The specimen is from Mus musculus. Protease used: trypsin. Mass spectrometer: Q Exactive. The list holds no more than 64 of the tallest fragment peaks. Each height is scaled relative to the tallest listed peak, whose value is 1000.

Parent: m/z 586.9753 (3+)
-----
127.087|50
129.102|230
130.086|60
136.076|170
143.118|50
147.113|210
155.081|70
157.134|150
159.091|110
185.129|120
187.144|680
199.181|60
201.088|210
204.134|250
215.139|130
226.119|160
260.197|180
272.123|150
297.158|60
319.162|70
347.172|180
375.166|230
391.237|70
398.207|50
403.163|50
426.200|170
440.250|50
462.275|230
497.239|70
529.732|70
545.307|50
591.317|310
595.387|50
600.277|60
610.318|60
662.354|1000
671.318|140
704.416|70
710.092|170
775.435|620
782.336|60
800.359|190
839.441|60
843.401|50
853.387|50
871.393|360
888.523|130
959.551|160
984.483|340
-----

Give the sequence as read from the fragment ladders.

The precursor's neutral mass is 1757.904 Da, given m/z 586.9753 and charge 3+.

y series read C-terminus first; origin at water plus a proton (19.018):
y1 147.113: +128.095 = K
y2 260.197: +113.084 = L/I
y3 391.237: +131.040 = M
y4 462.275: +71.038 = A
y5 591.317: +129.042 = E
y6 662.354: +71.037 = A
y7 775.435: +113.081 = L/I
y8 888.523: +113.088 = L/I
y9 959.551: +71.028 = A
From the end of the y ladder to the whole peptide (MH+): 799.36 = an unresolved gap

b series, N-terminal residue first, counted from a proton (1.007):
b2 155.081: +154.074 = possibly G + P (order not shown)
b4 375.166: +220.085 = possibly G + Y (order not shown)
b6 600.277: +225.111 = possibly P + Q (order not shown)
b7 671.318: +71.041 = A
b8 800.359: +129.041 = E
b9 871.393: +71.034 = A
b10 984.483: +113.090 = L/I

So far the sequence reads [gap 154.074][gap 220.085][gap 225.111]AEALLAEAMLK, with masses in place of the unread parts. L is written for L/I.

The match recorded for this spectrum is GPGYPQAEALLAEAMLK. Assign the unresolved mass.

- GP: calculated 154.074, observed 154.074
- GY: calculated 220.085, observed 220.085
- PQ: calculated 225.111, observed 225.111
Its calculated mass is 1757.902 Da, and the precursor gives 1757.904.

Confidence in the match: 99%
Identified fragments: 147.11 y1, 260.20 y2, 391.24 y3, 462.28 y4, 591.32 y5, 662.35 y6, 775.44 y7, 888.52 y8, 959.55 y9, 155.08 b2, 375.17 b4, 600.28 b6, 671.32 b7, 800.36 b8, 871.39 b9, 984.48 b10, 129.10 y1-H2O, 130.09 y1-NH3, 853.39 b9-H2O, 127.09 a2, 347.17 a4, 843.40 a9, 157.13 int(AL-CO), 185.13 int(AL), 201.09 int(AE), 226.12 int(PQ), 272.12 int(AEA), 297.16 int(PQA), 403.16 int(AEAM), 426.20 int(PQAE), 497.24 int(PQAEA), 610.32 int(PQAEAL), 136.08 Y immonium